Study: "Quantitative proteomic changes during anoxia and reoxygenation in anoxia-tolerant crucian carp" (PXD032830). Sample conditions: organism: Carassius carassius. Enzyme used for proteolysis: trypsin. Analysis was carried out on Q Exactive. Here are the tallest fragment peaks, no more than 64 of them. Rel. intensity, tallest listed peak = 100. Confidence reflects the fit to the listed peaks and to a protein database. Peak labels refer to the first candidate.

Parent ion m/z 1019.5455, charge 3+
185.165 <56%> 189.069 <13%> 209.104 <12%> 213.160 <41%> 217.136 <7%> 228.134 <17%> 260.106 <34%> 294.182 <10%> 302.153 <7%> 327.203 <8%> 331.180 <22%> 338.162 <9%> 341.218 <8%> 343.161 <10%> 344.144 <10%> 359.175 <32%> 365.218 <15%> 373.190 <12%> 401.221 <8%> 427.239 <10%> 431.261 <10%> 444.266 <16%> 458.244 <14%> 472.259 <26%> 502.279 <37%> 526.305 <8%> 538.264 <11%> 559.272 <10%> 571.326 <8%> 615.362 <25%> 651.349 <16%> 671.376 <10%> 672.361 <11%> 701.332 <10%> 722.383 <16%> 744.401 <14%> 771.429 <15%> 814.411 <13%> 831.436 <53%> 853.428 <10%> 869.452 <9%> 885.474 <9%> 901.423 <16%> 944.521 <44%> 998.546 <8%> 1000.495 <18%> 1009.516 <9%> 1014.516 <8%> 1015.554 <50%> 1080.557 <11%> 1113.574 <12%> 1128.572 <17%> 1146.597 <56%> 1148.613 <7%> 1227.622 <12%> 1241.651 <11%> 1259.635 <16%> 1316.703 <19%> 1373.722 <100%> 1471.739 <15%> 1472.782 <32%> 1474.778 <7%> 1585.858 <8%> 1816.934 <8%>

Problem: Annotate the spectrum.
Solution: 185.165 [a2], 189.069 [int MG], 209.104 [int HA], 213.160 [b2], 228.134 [int GAV], 260.106 [int MGA], 294.182 [y2], 302.153 [int IMG], 327.203 [int LVGG], 343.161 [int AVGD], 344.144 [int IDD], 359.175 [int MGAV], 365.218 [y3], 373.190 [int IMGA], 401.221 [b4], 444.266 [a5], 472.259 [b5], 502.279 [y4], 571.326 [b6], 615.362 [y5], 744.401 [y6], 814.411 [b9], 831.436 [y7], 944.521 [y8], 1015.554 [y9], 1128.572 [y10-H2O], 1146.597 [y10], 1316.703 [y12], 1373.722 [y13], 1471.739 [b15], 1472.782 [y14], 1585.858 [y15]

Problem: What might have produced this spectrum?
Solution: VIMGAVGDAVSKIDDLVGGLMALSELHAFK
Confidence: very strong, 99%